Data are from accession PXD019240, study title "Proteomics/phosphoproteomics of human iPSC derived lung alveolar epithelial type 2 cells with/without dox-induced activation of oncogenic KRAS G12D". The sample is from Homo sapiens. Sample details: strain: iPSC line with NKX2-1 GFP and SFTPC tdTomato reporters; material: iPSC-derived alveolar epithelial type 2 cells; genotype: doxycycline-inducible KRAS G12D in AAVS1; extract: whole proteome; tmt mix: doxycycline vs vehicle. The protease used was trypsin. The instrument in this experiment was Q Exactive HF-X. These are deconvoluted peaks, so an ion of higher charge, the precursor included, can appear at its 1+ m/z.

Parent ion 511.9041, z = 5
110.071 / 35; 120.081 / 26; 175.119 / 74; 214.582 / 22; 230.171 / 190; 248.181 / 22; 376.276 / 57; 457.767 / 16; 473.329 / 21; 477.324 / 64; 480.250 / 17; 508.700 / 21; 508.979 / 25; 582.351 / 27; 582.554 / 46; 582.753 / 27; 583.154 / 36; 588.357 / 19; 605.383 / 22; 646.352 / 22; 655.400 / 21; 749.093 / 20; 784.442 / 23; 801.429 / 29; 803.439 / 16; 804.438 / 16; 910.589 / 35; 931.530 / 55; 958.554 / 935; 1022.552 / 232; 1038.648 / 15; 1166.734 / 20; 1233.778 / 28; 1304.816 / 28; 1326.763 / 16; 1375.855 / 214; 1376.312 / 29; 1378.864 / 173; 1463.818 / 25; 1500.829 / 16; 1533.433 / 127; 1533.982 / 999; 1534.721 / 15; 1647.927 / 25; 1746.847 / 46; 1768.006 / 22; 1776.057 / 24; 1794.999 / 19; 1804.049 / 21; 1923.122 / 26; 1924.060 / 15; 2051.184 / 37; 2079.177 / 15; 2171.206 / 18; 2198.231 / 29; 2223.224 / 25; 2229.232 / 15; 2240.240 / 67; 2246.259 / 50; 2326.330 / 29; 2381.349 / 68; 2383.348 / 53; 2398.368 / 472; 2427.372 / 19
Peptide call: (tmt)-SRPK(tmt)QSSC(cam)GK(tmt)FQTK(tmt)
Confidence: 90%
Formula: C100[13C]16H195N27[15N]4O30S; Calculated mass: 2554.4825 Da; Bonds covered: 7 of 13; Source protein: ATP-dependent RNA helicase DDX24 (DDX24, Q9GZR7); Location: 8-21; Precursor neutral mass: 2554.484 Da
Peaks accounted for:
y1	376.276
y2	477.324
y3	605.383
y6	1166.734
y7	1326.763
y9	1500.829
b10	1804.049
b12	2079.177
y3-NH3	588.357
b4-NH3	910.589
b5-NH3	1038.648
a10	1776.057
a12	2051.184
Imm-F	120.081
cleaved tag	230.171